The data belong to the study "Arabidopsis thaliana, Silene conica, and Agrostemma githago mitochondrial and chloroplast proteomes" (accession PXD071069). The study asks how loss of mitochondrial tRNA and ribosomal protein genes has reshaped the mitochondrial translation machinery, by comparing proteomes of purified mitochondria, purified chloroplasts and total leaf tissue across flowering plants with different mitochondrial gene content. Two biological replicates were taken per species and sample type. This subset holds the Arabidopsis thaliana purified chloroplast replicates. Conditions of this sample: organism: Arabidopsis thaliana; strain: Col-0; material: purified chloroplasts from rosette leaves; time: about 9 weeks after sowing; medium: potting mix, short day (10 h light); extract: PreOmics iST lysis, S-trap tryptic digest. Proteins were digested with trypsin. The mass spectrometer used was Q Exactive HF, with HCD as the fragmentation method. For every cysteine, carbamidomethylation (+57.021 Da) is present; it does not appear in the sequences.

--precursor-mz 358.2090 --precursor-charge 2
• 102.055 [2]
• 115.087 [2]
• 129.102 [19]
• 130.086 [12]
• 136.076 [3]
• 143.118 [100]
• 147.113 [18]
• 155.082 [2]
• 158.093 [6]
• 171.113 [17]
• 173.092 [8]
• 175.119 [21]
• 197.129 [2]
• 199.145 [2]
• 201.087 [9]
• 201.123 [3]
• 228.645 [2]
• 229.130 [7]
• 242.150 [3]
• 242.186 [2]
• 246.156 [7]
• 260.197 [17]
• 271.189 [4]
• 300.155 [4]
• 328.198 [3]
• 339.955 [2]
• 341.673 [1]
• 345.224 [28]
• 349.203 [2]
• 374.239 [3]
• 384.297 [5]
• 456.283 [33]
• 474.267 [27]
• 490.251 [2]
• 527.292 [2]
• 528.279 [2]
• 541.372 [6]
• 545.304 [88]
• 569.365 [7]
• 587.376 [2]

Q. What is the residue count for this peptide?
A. Peptide length = 7 residues.

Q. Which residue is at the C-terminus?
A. Arginine, written R.

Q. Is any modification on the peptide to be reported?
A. No modifications to list.

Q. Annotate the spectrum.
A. 102.06 (immonium E); 143.12 (a2); 158.09 (y1-NH3); 171.11 (b2); 173.09 (int(AE-CO)); 175.12 (y1); 201.09 (int(AE)); 229.13 (y2-NH3); 242.15 (b3); 246.16 (y2); 300.16 (int(AEV)); 328.20 (y3-NH3); 345.22 (y3); 349.20 (p-H2O^2+); 474.27 (y4); 527.29 (y5-H2O); 528.28 (y5-NH3); 545.30 (y5)

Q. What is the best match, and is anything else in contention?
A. GLAEVAR (confidence 0.99)

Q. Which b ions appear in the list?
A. b2 and b3.